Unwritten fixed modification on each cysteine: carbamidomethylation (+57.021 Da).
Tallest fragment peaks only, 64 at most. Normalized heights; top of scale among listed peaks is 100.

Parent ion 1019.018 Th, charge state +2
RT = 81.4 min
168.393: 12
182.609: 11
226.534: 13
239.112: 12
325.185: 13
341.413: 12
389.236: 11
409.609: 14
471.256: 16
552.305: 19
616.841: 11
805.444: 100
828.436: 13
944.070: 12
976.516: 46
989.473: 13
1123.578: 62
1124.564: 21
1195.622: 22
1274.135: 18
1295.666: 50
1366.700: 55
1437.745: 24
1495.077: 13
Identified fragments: 389.236 (y3 +IEK) | 552.305 (y4 +Y) | 805.444 (y7 +PGV) | 976.516 (y9 +GN) | 1123.578 (y10 +F) | 1295.666 (y12 +TA) | 1366.700 (y13 +A) | 1437.745 (y14 +A) | 471.256 (b4) | 325.185 (b3-H2O)
Proposed sequence: ITQQEAATAFGNPGVYIEK
Est. probability: 99%
Modified residues: none; Molecular formula: C91H141N23O30; Intensity explained: 67%; Source protein: Biotin carboxylase 1 (accC1, P49787); Protein's organism: Bacillus subtilis; Observed mass: 2036.021 Da

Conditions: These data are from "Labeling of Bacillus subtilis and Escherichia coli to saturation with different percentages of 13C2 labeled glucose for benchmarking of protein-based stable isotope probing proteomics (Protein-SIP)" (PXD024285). The study's record names Escherichia coli and Bacillus subtilis subsp. subtilis 6051-HGW. Conditions of this sample: strain: ATCC 6051; material: cells; medium: Bacillus minimal medium with glucose; treatment: glucose-2-13C labeling; dose: 0% 13C2 glucose (natural abundance). Protein digestion was performed with trypsin. Fragmentation by HCD; spectra measured on Q Exactive Plus.